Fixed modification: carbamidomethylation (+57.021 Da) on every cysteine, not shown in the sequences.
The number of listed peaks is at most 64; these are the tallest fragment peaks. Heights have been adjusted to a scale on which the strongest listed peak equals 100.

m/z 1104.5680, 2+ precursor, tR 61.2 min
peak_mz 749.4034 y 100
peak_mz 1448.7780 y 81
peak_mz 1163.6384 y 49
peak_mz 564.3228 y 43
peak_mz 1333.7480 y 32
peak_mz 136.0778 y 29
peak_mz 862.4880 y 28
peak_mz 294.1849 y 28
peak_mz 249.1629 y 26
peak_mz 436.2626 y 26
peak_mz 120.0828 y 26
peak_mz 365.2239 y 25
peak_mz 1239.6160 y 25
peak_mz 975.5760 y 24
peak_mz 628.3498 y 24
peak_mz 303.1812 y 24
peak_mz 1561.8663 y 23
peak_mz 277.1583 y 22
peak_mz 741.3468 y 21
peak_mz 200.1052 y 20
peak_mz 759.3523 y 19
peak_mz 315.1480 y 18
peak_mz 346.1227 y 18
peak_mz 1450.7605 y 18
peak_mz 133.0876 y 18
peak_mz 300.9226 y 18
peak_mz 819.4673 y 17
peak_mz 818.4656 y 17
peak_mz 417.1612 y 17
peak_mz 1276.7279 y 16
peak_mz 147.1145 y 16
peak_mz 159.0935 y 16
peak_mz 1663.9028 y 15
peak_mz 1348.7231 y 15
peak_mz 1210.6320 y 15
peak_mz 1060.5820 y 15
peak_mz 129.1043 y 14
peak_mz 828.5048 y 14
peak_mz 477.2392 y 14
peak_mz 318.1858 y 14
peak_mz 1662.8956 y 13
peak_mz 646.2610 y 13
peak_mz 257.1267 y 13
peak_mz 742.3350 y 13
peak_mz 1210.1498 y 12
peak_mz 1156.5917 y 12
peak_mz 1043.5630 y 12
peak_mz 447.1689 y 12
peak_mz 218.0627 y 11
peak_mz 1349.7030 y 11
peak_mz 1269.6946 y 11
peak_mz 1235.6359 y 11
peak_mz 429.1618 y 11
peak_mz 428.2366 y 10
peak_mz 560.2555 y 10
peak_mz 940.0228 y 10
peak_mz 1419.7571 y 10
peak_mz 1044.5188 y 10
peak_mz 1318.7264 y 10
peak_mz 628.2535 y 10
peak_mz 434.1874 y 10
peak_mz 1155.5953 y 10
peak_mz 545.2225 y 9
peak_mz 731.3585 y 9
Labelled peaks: 120.08 imm(F), 129.10 y1-H2O, 147.11 y1, 200.11 b2, 257.13 b3, 277.16 y2-NH3, 294.18 y2, 346.12 int QGC, 365.22 y3, 417.16 b4, 436.26 y4, 447.17 int GCQT, 545.22 b5, 564.32 y6, 628.25 b6-H2O, 646.26 b6, 731.36 a7, 741.35 b7-H2O, 742.34 b7-NH3, 749.40 y8, 759.35 b7, 1663.90 y17
Top candidate: AQGCQTLNGLGM[Oxidation]LVGQGAAAFK (almost certain, 98%)
Modified residues: oxidation on M12; Chemical formula: C93H154N28O30S2; Intensity explained: 39%; From protein: Shikimate dehydrogenase (NADP(+)) (aroE, A0AAW9JZ82); Protein's organism: Carnobacterium maltaromaticum; Residues whose order the peaks leave open: A1-Q2, N8-V14, G15-Q16, G17-A18

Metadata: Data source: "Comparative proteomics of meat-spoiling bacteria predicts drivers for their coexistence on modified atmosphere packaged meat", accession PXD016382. Proteolysis was carried out with trypsin. Recorded with HCD fragmentation (instrument: Q Exactive HF-X).